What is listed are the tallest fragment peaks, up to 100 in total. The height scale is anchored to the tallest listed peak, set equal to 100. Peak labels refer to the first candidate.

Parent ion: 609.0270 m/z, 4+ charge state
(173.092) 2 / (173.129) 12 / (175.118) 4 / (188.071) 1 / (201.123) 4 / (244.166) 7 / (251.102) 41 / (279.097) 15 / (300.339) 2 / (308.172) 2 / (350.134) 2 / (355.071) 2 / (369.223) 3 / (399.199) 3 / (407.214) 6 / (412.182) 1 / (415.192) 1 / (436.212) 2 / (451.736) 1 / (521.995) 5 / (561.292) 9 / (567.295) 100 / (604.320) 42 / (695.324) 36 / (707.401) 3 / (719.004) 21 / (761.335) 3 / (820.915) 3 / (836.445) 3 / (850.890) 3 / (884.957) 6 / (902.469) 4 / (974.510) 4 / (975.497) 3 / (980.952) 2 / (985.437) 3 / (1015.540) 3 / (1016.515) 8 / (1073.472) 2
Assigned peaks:
y_1 175.118
y_4 436.212
y_7(2+) 412.182
y_12(2+) 761.335
y_17(3+) 695.324
y_18(3+) 719.004
b_2 279.097
b_3 350.134
b_7(2+) 399.199
y_16-NH3(2+) 985.437
a_2 251.102
Peptide matches:
#1 DYAPPPRDYTYRDYSHSSSR	highly likely
PTMs: none; Elemental formula: C106H149N31O36; Error: +0.3 ppm; Intensity explained: 35%; Bond coverage: 7 of 19; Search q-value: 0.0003; Observed mass: 2432.079 Da

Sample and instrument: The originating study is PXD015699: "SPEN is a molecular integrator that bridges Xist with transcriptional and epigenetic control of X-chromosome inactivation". The sample was obtained from Mus musculus. The sample: material: nuclear extract; extract: GFP-trap immunoprecipitate. Protease: trypsin. Instrument = Q Exactive HF-X; fragmentation = HCD.